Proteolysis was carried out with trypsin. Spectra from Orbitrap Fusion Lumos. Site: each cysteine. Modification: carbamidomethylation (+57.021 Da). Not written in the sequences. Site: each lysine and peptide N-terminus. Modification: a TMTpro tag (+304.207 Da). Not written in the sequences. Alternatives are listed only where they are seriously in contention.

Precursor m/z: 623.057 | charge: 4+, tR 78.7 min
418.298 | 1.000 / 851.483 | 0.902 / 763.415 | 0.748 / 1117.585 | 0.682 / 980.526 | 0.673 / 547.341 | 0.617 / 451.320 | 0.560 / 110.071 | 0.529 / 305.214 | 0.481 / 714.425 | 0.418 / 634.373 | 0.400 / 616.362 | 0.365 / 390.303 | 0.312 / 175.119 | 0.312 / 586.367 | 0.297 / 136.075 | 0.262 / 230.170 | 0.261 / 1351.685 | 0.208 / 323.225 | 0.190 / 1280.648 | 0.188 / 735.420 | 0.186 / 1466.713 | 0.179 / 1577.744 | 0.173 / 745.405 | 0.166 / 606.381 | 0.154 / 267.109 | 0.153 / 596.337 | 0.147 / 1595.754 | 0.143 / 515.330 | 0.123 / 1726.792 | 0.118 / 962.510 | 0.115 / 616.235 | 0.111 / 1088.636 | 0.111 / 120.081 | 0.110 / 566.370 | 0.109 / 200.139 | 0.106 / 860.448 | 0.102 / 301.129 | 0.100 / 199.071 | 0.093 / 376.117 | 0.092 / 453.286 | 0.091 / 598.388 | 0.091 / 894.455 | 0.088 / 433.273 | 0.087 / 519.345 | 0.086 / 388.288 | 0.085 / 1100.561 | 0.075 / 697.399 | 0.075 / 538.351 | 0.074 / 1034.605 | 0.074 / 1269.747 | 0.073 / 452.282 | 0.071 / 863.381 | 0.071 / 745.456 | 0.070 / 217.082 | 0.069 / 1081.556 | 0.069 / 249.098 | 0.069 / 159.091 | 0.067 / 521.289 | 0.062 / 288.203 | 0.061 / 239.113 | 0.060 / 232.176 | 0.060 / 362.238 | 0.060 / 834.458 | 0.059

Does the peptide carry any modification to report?
Modifications to report: none.

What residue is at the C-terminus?
The residue is arginine (R).

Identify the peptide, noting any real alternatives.
LESEMEDAYHEHQANLLR
Assignment confidence: near certain

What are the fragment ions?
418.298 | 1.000 b1 / 851.483 | 0.902 y7 / 763.415 | 0.748 b4 / 1117.585 | 0.682 y9 / 980.526 | 0.673 y8 / 547.341 | 0.617 b2 / 451.320 | 0.560 ? / 110.071 | 0.529 immonium H / 305.214 | 0.481 intact tag / 714.425 | 0.418 y6 / 634.373 | 0.400 b3 / 616.362 | 0.365 b3-18 / 390.303 | 0.312 a1 / 175.119 | 0.312 y1 / 586.367 | 0.297 y5 / 136.075 | 0.262 immonium Y / 230.170 | 0.261 ? / 1351.685 | 0.208 y11 / 323.225 | 0.190 ? / 1280.648 | 0.188 y10 / 735.420 | 0.186 a4 / 1466.713 | 0.179 y12 / 1577.744 | 0.173 y13-18 / 745.405 | 0.166 b4-18 / 606.381 | 0.154 a3 / 267.109 | 0.153 internal HE / 596.337 | 0.147 ? / 1595.754 | 0.143 y13 / 515.330 | 0.123 y4 / 1726.792 | 0.118 y14 / 962.510 | 0.115 y8-18 / 616.235 | 0.111 ? / 1088.636 | 0.111 ? / 120.081 | 0.110 ? / 566.370 | 0.109 ? / 200.139 | 0.106 ? / 860.448 | 0.102 ? / 301.129 | 0.100 internal YH / 199.071 | 0.093 internal ES-18 / 376.117 | 0.092 internal MED / 453.286 | 0.091 ? / 598.388 | 0.091 ? / 894.455 | 0.088 b5 / 433.273 | 0.087 ? / 519.345 | 0.086 a2 / 388.288 | 0.085 ? / 1100.561 | 0.075 y9-17 / 697.399 | 0.075 y6-17 / 538.351 | 0.074 ? / 1034.605 | 0.074 ? / 1269.747 | 0.073 ? / 452.282 | 0.071 ? / 863.381 | 0.071 ? / 745.456 | 0.070 ? / 217.082 | 0.069 internal ES / 1081.556 | 0.069 ? / 249.098 | 0.069 internal HE-18 / 159.091 | 0.067 ? / 521.289 | 0.062 ? / 288.203 | 0.061 y2 / 239.113 | 0.060 internal HE-28 / 232.176 | 0.060 ? / 362.238 | 0.060 ? / 834.458 | 0.059 y7-17

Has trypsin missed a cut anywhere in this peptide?
No missed sites.

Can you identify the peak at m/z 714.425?
The peak at m/z 714.425 is the ion y6, which here means the last 6 residues (QANLLR), charge 1+.

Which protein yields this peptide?
Splicing factor, proline- and glutamine-rich (Sfpq, Q8VIJ6), residues 511 to 528.